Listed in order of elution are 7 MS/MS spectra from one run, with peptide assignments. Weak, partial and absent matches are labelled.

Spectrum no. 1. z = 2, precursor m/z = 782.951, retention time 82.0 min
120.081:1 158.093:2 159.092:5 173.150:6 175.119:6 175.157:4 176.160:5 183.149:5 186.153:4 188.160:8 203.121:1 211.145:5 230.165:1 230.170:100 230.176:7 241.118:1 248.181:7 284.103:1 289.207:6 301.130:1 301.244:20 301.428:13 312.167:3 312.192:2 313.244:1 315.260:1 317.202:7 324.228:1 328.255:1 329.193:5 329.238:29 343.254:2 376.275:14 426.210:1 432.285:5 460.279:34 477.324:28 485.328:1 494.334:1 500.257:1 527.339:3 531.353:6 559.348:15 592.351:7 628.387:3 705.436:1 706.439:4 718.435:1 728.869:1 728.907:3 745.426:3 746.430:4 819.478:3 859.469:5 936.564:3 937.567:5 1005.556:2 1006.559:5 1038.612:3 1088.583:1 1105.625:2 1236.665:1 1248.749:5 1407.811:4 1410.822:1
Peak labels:
m/z 159.092: W immonium
m/z 230.170: intact tag
m/z 301.130: int. WN
m/z 301.244: a1
m/z 329.238: b1
m/z 376.275: y1
m/z 432.285: a2
m/z 460.279: b2
m/z 477.324: y2
m/z 531.353: a3
m/z 559.348: b3
m/z 592.351: y3
m/z 705.436: y4
m/z 706.439: y4 13C
m/z 745.426: b4
m/z 746.430: b4 13C
m/z 819.478: y5
m/z 859.469: b5
m/z 1005.556: y6
m/z 1006.559: y6 13C
Assignment: [+229.1629]-VMVWNLDTK[+229.1629] picked at isotope +1 [high, 90%]

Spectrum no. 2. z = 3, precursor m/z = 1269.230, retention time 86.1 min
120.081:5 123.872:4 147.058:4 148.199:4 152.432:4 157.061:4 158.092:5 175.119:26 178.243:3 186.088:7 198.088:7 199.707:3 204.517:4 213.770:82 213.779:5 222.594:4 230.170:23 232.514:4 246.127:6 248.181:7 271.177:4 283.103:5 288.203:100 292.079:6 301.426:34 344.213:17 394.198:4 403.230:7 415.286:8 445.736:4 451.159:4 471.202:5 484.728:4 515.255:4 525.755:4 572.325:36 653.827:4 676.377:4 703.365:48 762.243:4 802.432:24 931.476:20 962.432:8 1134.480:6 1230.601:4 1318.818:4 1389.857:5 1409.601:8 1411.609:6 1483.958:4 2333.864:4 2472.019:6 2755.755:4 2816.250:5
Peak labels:
m/z 120.081: F immonium
m/z 158.092: y1-NH3
m/z 175.119: y1
m/z 186.088: int. QG
m/z 230.170: intact tag
m/z 271.177: y2-NH3
m/z 288.203: y2
m/z 292.079: int. MC[+57.0215]
m/z 344.213: b1
m/z 403.230: y3
m/z 415.286: a2
m/z 572.325: b3
m/z 703.365: b4
m/z 802.432: b5
m/z 931.476: b6
m/z 962.432: y8
m/z 1134.480: y10
m/z 1230.601: b9
m/z 1409.601: y13
Assignment: [+229.1629]-NVEMVEGNQGQMC[+57.0215]INM[+15.9949]EWGAFGDNGC[+57.0215]LDDIR picked at isotope +1 [low, 45%]; [+229.1629]-NVEMVEGNQGQM[+15.9949]C[+57.0215]INMEWGAFGDNGC[+57.0215]LDDIR picked at isotope +1 [very low, 35%]; [+229.1629]-NVEMVEGNQGQMC[+57.0215]INMEW[+15.9949]GAFGDNGC[+57.0215]LDDIR picked at isotope +1 [very low, 5%]
The doubt is over which residue is modified.

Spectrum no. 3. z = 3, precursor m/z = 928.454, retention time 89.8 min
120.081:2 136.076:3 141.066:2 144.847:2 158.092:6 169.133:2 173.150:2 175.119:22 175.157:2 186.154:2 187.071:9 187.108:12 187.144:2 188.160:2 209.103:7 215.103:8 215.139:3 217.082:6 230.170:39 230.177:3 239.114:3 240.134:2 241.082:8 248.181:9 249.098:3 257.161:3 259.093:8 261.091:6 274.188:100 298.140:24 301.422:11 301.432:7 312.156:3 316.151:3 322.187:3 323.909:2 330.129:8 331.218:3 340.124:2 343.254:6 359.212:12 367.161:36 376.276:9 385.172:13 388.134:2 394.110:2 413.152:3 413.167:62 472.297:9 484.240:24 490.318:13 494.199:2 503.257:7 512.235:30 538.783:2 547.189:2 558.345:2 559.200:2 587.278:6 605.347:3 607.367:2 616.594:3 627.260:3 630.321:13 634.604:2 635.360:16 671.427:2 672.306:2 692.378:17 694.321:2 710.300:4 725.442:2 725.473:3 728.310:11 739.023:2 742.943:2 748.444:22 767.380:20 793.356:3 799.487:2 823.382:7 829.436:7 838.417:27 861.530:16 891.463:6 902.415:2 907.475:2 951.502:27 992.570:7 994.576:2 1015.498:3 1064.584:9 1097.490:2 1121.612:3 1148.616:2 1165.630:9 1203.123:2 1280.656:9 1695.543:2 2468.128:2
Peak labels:
m/z 136.076: Y immonium
m/z 230.170: intact tag
m/z 331.218: a1
m/z 359.212: b1
m/z 376.276: y1
m/z 472.297: b2
m/z 490.318: y2
m/z 605.347: y3
m/z 607.367: a3
m/z 635.360: b3
m/z 692.378: y4
m/z 748.444: b4
m/z 829.436: y5
m/z 861.530: b5
m/z 992.570: b6
m/z 1121.612: b7
Assignment: [+229.1629]-ELYLLMEEEEMNAQHSDNK[+229.1629] picked at isotope +2 [low, 45%]; [+229.1629]-ELYLLMEEEEMN[+0.9840]AQHSDNK[+229.1629] picked at isotope +1 [low, 40%]; [+229.1629]-ELYLLMEEEEMNAQ[+0.9840]HSDNK[+229.1629] picked at isotope +1 [very low, 10%]
The 1 Da shift has two readings: isotope or deamidation.

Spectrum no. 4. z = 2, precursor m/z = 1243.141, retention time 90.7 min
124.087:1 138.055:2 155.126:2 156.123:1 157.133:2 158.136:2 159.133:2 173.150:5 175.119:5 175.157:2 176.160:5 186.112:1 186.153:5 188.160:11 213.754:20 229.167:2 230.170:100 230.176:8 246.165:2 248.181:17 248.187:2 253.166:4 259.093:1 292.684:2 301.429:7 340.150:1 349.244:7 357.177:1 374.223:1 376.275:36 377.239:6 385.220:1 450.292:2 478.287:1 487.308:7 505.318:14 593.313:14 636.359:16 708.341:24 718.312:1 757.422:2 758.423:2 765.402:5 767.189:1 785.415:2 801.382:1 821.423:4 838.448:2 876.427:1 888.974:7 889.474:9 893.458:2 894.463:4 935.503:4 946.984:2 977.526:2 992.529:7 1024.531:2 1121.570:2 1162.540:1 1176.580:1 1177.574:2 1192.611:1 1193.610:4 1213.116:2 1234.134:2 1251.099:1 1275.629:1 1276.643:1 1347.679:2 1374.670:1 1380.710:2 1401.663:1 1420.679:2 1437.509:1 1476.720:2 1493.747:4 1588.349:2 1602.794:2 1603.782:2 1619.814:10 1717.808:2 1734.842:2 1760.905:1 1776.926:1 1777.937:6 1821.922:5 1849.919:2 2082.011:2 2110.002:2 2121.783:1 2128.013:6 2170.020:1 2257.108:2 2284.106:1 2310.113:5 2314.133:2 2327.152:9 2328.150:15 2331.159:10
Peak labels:
m/z 230.170: intact tag
m/z 349.244: a1
m/z 357.177: int. EVQ
m/z 376.275: y1
m/z 377.239: b1
m/z 385.220: int. DLR
m/z 450.292: a2
m/z 478.287: b2
m/z 487.308: y2-H2O
m/z 505.318: y2
m/z 593.313: b3
m/z 636.359: y3
m/z 708.341: b4
m/z 765.402: y4
m/z 821.423: b5
m/z 876.427: y5-NH3
m/z 888.974: y13++
m/z 889.474: y13++ 13C
m/z 893.458: y5
m/z 894.463: y5 13C
m/z 977.526: b6
m/z 992.529: y6
m/z 1121.570: y7
m/z 1176.580: b8-NH3
m/z 1177.574: b8-NH3 13C
m/z 1192.611: y8
m/z 1193.610: b8
m/z 1234.134: precursor-NH3++
m/z 1776.926: y13
m/z 1777.937: y13 13C
Assignment: [+229.1629]-FTDDLRESVAEVQEMEK[+229.1629] picked at isotope +1 [very high, 99%]

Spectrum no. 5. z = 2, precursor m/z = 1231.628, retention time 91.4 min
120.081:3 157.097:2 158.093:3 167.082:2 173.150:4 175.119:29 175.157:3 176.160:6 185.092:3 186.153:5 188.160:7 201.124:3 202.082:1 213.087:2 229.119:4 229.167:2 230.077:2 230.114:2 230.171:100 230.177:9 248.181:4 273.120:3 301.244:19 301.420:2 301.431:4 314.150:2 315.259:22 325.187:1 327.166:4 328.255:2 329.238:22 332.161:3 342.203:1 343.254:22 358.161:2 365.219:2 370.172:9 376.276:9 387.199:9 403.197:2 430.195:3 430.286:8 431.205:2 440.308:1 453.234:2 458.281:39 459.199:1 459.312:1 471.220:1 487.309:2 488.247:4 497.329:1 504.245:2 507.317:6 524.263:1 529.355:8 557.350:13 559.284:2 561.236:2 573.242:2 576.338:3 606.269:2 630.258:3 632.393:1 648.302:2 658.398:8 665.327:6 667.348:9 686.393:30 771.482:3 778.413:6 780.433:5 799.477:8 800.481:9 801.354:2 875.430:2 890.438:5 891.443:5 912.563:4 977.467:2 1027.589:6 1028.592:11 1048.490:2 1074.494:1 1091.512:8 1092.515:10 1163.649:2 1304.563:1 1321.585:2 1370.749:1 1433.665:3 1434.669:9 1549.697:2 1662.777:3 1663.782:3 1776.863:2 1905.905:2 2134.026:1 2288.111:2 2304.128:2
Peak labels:
m/z 120.081: F immonium
m/z 157.097: int. SP-CO
m/z 158.093: y1-NH3
m/z 167.082: int. SP-H2O
m/z 175.119: y1
m/z 185.092: int. SP
m/z 201.124: int. EV-CO
m/z 202.082: int. NS
m/z 213.087: int. PD
m/z 229.119: int. EV
m/z 230.077: int. DN
m/z 230.171: intact tag
m/z 273.120: y2-NH3
m/z 301.244: a1
m/z 314.150: int. PSF-H2O
m/z 329.238: b1
m/z 332.161: int. PSF
m/z 342.203: int. VEI
m/z 358.161: int. EVE
m/z 370.172: y3-NH3
m/z 387.199: y3
m/z 403.197: int. PSFA
m/z 430.286: a2
m/z 458.281: b2
m/z 471.220: y4-NH3
m/z 488.247: y4
m/z 504.245: int. PSFAT
m/z 529.355: a3
m/z 557.350: b3
m/z 559.284: y5
m/z 658.398: a4
m/z 686.393: b4
m/z 771.482: a5
m/z 799.477: b5
m/z 800.481: b5 13C
m/z 890.438: y8
m/z 891.443: y8 13C
m/z 912.563: b6
m/z 977.467: y9
m/z 1027.589: b7
m/z 1028.592: b7 13C
m/z 1074.494: y10-NH3
m/z 1091.512: y10
m/z 1092.515: y10 13C
m/z 1662.777: y15
m/z 1663.782: y15 13C
Assignment: [+229.1629]-VEVEILDLN[+0.9840]DNSPSFATPDR picked at isotope +1 [high, 85%]

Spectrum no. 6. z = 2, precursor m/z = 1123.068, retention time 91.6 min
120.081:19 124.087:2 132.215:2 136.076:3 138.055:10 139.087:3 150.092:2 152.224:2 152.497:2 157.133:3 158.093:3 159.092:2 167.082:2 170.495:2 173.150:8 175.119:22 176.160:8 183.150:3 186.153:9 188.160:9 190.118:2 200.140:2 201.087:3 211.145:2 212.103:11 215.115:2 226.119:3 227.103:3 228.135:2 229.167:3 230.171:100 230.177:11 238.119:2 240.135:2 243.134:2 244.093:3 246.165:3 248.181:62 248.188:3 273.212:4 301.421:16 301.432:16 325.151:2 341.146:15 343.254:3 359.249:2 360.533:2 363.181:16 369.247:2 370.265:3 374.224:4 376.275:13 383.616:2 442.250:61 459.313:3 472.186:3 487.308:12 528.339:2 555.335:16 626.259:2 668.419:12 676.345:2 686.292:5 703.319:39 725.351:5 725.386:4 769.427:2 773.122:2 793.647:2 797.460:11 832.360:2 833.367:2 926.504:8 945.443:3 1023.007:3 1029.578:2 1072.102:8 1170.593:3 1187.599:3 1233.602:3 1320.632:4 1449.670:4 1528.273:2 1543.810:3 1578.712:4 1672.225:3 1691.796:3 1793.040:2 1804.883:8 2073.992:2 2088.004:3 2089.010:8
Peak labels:
m/z 158.093: y1-NH3
m/z 175.119: y1
m/z 215.115: y2-NH3
m/z 230.171: intact tag
m/z 341.146: int. EPN
m/z 363.181: y3
m/z 442.250: b2
m/z 472.186: int. PNEM
m/z 555.335: b3
m/z 668.419: b4
m/z 686.292: y6-NH3
m/z 703.319: y6
m/z 797.460: b5
m/z 832.360: y7
m/z 833.367: y7 13C
m/z 926.504: b6
m/z 945.443: y8
m/z 1187.599: b9
Assignment: [+229.1629]-PDLLEESSSLLEPNEMGR [very high, 99%]

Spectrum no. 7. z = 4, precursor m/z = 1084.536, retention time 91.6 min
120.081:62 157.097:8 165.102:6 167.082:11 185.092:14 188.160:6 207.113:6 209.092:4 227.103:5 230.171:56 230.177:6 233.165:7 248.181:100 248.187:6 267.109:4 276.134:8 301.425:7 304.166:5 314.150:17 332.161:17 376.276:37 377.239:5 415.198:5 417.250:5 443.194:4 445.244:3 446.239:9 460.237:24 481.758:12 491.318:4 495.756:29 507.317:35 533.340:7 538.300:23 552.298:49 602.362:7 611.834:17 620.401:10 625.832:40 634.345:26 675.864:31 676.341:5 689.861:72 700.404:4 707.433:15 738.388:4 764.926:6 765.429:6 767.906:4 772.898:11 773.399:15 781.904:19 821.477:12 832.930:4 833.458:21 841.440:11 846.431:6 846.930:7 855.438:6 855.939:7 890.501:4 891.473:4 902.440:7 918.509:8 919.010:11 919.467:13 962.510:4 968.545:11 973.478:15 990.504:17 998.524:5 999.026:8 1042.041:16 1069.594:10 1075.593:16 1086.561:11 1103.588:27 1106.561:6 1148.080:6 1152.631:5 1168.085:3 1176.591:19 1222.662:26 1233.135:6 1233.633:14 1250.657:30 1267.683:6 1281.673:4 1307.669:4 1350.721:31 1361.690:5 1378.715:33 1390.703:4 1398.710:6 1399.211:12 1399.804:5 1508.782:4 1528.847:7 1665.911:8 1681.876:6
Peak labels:
m/z 120.081: F immonium
m/z 207.113: a2
m/z 276.134: int. AGF
m/z 495.756: b8++
m/z 552.298: b9++
m/z 625.832: b10++
m/z 773.399: y13-H2O++
m/z 962.510: a8
m/z 973.478: b8-NH3
m/z 990.504: b8
m/z 1075.593: a9
m/z 1086.561: b9-NH3
m/z 1103.588: b9
m/z 1222.662: a10
m/z 1233.633: b10-NH3
m/z 1250.657: b10
Assignment: FSYPERPIIFLSGC[+57.0215]YFM[+15.9949]VAVAHVAGFLLEDRAVC[+57.0215]VER [low, 55%]

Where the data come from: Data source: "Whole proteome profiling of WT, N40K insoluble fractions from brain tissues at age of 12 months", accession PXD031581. Source species: Mus musculus. The sample: run type: fraction series; material: hippocampus; time: 12 months of age; extract: RIPA-insoluble fraction (8 M urea, 2% SDS); tmt mix: wild type and N40K transgenic; fraction: 33. Cleaved with trypsin. Fragment spectra were generated by HCD and measured on Q Exactive HF.